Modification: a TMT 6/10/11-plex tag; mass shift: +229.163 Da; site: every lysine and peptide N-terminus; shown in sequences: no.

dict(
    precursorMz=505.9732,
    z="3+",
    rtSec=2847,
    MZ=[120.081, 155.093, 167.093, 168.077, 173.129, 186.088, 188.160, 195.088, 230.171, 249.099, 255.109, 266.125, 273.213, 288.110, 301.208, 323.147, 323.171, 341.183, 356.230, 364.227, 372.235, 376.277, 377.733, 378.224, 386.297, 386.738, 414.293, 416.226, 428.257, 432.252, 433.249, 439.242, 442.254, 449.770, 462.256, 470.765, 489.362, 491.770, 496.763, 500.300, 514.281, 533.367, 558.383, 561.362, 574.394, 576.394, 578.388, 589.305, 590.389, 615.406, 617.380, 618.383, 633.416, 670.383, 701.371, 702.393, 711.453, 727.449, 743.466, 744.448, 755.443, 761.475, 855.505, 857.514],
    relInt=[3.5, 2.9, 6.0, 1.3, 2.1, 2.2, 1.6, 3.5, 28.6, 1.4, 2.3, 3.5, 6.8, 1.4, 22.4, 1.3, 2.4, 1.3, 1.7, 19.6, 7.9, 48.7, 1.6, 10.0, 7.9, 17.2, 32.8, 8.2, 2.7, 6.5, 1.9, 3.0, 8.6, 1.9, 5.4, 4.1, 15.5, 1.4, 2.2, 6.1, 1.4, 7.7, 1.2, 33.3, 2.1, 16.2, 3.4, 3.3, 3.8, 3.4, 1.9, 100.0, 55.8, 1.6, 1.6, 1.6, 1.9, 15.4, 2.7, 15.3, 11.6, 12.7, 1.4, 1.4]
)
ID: ALFGHQGSIK [0.99]
Mods: only the fixed ones
Formula: C64[13C]8H116N16[15N]2O17
Monoisotopic mass: 1514.8975 Da
Precursor mass error: +0.2 ppm
Matched intensity: 83%
Protein: GH09623p (Dmel\CG6330, Q9VBA0)
Protein positions: 343-352
Neutral mass: 1514.898 Da
Order taken from the database: none
Annotated peaks:
120.081,imm. F
167.093,int. GH-CO
186.088,int. QG
195.088,int. GH
230.171,tag ion
266.125,int. HQ
273.213,a1
301.208,b1
323.147,int. GHQ
372.235,y5-H2O^2
376.277,y1
378.224,b5^2
386.297,a2
414.293,b2
433.249,b6-H2O^2
442.254,b6^2
449.770,y6^2
462.256,b7-NH3^2
470.765,b7^2
489.362,y2
500.300,p-NH3^3
514.281,b8^2
533.367,a3
558.383,y3-H2O
561.362,b3
576.394,y3
590.389,a4
615.406,y4-H2O
618.383,b4
633.416,y4
727.449,a5
743.466,y5-H2O
744.448,y5-NH3
755.443,b5
761.475,y5

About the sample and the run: This sample is of Drosophila melanogaster origin. Experimental condition: run type: fraction series; strain: w1118; material: thorax (skeletal muscle), male; mixed conditions: age 1 week and 8 weeks; fraction: 13. The protease here was trypsin. The peptide ions were fragmented by HCD; the mass spectrometer was Orbitrap Fusion.